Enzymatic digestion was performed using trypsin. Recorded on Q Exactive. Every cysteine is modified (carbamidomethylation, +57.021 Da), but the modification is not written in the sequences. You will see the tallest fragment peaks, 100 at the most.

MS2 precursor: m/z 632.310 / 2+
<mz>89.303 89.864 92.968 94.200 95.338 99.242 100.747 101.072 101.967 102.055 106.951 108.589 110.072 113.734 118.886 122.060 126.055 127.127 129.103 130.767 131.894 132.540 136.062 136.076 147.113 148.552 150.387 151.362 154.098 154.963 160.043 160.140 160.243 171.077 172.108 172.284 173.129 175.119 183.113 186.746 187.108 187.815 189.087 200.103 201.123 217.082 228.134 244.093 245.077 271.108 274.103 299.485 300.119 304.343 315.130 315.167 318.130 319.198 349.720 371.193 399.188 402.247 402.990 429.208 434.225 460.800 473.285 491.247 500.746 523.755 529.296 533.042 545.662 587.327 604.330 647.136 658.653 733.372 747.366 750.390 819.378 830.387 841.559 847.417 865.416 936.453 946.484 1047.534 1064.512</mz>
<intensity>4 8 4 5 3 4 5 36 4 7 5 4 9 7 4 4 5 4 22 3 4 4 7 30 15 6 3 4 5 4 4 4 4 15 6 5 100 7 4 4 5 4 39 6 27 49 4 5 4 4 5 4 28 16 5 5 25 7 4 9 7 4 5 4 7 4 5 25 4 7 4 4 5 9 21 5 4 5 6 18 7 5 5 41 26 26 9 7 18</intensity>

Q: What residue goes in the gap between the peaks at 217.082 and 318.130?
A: Between the peaks lies a gap of 101.048, matching threonine (T), for which the residue mass is 101.048.

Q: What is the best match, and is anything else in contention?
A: SETVNELGDTAK
How sure: secure, 99%
Could also be: -

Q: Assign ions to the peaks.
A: 147.11 y1, 319.20 y3, 434.23 y4, 491.25 y5, 604.33 y6, 733.37 y7, 847.42 y8, 946.48 y9, 1047.53 y10, 217.08 b2, 318.13 b3, 830.39 b8, 129.10 y1-H2O, 201.12 y2-NH3, 300.12 b3-H2O, 399.19 b4-H2O, 189.09 a2, 274.10 int(GDT), 315.17 int(TVN), 102.06 imm. E

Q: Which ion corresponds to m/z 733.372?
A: The peak at m/z 733.372 is y7: the last 7 residues (ELGDTAK), charge 1+.

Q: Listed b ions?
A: b2, b3 and b8.